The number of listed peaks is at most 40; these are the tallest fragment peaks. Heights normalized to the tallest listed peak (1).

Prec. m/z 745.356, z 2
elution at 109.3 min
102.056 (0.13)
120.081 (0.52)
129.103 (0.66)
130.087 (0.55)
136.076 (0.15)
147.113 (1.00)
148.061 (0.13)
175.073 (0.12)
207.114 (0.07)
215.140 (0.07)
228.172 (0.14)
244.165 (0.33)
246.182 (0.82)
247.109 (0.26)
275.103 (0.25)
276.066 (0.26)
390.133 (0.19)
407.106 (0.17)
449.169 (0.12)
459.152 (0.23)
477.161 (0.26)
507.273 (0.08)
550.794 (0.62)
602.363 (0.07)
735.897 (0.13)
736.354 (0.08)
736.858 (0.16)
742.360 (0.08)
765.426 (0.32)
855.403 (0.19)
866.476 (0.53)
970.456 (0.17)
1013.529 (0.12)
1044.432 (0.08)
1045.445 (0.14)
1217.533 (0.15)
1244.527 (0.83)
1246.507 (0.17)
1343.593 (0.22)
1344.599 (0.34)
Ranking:
1. (pyro)-QYDSFTYRAEVK (confidence 99%)
Theoretical neutral mass: 1488.6885 Da | Explained intensity: 77% | Bonds covered: 9 of 11 | From protein: Transmembrane emp24 domain-containing protein 3 (TMED3, Q9Y3Q3) | Protein positions: 84-95 | Species: Homo sapiens | Neutral mass: 1488.697 Da
What each peak is:
102.056 (0.13) imm. E
120.081 (0.52) imm. F
129.103 (0.66) y1-H2O
130.087 (0.55) y1-NH3
136.076 (0.15) imm. Y
147.113 (1.00) y1
148.061 (0.13) ?
175.073 (0.12) ?
207.114 (0.07) ?
215.140 (0.07) ?
228.172 (0.14) y2-H2O
244.165 (0.33) ?
246.182 (0.82) y2
247.109 (0.26) a2
275.103 (0.25) b2
276.066 (0.26) ?
390.133 (0.19) b3
407.106 (0.17) ?
449.169 (0.12) a4
459.152 (0.23) b4-H2O
477.161 (0.26) b4
507.273 (0.08) y8^2
550.794 (0.62) y9^2
602.363 (0.07) y5
735.897 (0.13) ?
736.354 (0.08) prec-H2O^2
736.858 (0.16) ?
742.360 (0.08) ?
765.426 (0.32) y6
855.403 (0.19) ?
866.476 (0.53) y7
970.456 (0.17) ?
1013.529 (0.12) ?
1044.432 (0.08) b8
1045.445 (0.14) ?
1217.533 (0.15) ?
1244.527 (0.83) b10
1246.507 (0.17) ?
1343.593 (0.22) b11
1344.599 (0.34) b11 13C

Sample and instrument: The analysed material came from Homo sapiens. The sample: material: colorectal tissue, microdissected cells (FFPE); clinical group: adenoma. The proteins underwent trypsin digestion. Spectra were acquired by HCD fragmentation.